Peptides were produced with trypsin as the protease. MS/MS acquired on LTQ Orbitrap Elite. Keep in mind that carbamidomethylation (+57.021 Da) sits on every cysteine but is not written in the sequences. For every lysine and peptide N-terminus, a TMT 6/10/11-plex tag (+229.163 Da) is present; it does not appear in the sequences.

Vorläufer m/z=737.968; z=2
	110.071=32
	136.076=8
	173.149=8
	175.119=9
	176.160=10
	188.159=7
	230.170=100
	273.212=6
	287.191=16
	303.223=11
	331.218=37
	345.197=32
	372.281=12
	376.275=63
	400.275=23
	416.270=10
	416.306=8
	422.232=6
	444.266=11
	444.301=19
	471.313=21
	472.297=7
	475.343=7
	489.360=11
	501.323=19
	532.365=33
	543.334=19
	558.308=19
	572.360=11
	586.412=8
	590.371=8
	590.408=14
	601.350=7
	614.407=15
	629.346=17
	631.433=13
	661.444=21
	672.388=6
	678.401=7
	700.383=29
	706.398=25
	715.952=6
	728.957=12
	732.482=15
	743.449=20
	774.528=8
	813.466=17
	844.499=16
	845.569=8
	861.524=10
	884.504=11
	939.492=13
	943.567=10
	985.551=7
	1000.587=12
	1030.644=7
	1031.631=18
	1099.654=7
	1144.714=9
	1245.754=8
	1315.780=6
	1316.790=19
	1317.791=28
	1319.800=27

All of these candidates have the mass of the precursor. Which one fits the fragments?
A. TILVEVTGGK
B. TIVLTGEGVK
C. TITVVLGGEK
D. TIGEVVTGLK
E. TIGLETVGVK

E, peptide TIGLETVGVK.

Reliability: firm, 99%
Assigned peaks: 230.170 [whole tag], 303.223 [a1], 331.218 [b1], 376.275 [y1], 416.306 [a2], 444.301 [b2], 475.343 [y2], 501.323 [b3], 532.365 [y3], 586.412 [a4], 614.407 [b4], 631.433 [y4], 728.957 [precursor-H2O 2+], 732.482 [y5], 743.449 [b5], 844.499 [b6], 861.524 [y6], 943.567 [b7], 1000.587 [b8], 1031.631 [y8], 1099.654 [b9], 1144.714 [y9]